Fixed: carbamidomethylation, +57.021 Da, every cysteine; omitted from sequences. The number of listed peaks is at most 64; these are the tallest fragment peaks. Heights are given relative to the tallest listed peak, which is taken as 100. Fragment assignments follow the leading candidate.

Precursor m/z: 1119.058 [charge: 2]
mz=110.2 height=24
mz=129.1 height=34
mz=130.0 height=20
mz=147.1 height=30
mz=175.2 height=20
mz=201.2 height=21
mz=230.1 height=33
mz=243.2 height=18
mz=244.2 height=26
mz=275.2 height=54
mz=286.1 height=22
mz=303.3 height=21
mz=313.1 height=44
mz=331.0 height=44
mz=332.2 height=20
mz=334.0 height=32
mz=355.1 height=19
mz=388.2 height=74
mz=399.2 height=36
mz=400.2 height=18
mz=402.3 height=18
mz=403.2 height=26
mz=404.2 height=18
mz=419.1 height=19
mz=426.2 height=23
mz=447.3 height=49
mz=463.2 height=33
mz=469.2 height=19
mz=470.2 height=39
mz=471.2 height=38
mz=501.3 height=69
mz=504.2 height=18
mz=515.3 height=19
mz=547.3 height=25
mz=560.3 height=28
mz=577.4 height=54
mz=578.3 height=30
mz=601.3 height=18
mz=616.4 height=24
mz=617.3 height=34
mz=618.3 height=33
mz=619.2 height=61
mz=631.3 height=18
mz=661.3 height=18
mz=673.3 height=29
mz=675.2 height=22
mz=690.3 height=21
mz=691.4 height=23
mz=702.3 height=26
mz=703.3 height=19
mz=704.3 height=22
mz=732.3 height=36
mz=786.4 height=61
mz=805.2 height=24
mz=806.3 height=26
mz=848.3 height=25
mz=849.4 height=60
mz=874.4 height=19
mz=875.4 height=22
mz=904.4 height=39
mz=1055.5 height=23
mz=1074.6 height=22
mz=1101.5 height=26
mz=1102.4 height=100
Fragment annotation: 147.1 y1; 275.2 y2; 332.2 y3; 447.3 y4; 560.3 y5; 661.3 y6; 230.1 b2; 515.3 b5; 129.1 y1-18; 313.1 b3-18; 426.2 b4-18
Peptide candidates: {"DNTIASSLQYANGQITLN[+0.9840]GQK": "90%"}
Modified residues: deamidation on N18
Calculated mass: 2236.0972 Da
Order not shown by the fragments: D1-N2, T3-A5, S6-I15

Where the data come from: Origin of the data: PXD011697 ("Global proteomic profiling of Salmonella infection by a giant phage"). The analysed material came from Salmonella phage SPN3US. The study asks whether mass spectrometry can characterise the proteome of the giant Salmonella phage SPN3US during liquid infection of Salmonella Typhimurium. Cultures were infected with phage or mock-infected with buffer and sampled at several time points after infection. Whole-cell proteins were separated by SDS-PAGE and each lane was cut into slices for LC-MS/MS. The sample: material: cells; medium: M9CA medium with glucose. Digestion of the proteins employed trypsin. Instrument: Orbitrap Fusion Lumos. The fragment scans are low resolution (about ±0.5 m/z).